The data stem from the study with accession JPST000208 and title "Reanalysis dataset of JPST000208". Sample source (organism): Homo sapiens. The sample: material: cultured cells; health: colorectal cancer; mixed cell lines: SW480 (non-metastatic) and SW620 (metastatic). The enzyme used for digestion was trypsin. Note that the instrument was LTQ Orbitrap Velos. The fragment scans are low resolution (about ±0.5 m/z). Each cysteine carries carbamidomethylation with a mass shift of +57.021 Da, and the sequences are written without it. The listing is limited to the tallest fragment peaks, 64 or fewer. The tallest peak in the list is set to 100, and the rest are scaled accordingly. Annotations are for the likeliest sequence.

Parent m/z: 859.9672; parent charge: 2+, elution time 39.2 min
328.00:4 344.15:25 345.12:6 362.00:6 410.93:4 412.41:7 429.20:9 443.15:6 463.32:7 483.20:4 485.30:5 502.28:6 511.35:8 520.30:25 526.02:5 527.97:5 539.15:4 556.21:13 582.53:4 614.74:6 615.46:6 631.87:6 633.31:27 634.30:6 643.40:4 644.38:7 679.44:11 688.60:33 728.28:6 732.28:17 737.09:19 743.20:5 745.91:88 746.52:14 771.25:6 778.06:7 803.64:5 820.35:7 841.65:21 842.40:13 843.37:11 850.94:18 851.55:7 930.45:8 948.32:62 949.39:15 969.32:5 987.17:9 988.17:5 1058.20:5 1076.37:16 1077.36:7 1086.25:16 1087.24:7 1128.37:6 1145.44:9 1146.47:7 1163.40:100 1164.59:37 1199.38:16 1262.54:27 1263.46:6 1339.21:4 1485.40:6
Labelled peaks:
362.00	y3 +QSK
463.32	y4 +T
520.30	y5 +G
633.31	y6 +L
732.28	y7 +V
948.32	y9 +SE
1076.37	y10 +K
1163.40	y11 +S
1262.54	y12 +V
631.87	y12^2
688.60	y13^2 +L
745.91	y14^2 +D
556.21	b5
771.25	b7 +SK
987.17	b9 +SE
1086.25	b10 +V
1199.38	b11 +L
930.45	y9-H2O
1145.44	y11-H2O
969.32	b9-H2O
429.20	a4
344.15	b3 or y3-H2O
679.44	b13^2 or y13-H2O^2
850.94	p-H2O^2
634.30	y6+i
949.39	y9+i
988.17	b9+i
1077.36	y10+i
1087.24	b10+i
1164.59	y11+i
1263.46	y12+i
Rank 1: LDDLVSKSEVLGTQSK
Assignment confidence: 99%
Elemental formula: C73H127N19O28
Theoretical neutral mass: 1717.9098 Da
Mass error: +5.8 ppm
Matched intensity: 73%
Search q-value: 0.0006
From protein: Synaptobrevin homolog YKT6 (YKT6, O15498)
Protein's organism: Homo sapiens
Observed mass: 1717.920 Da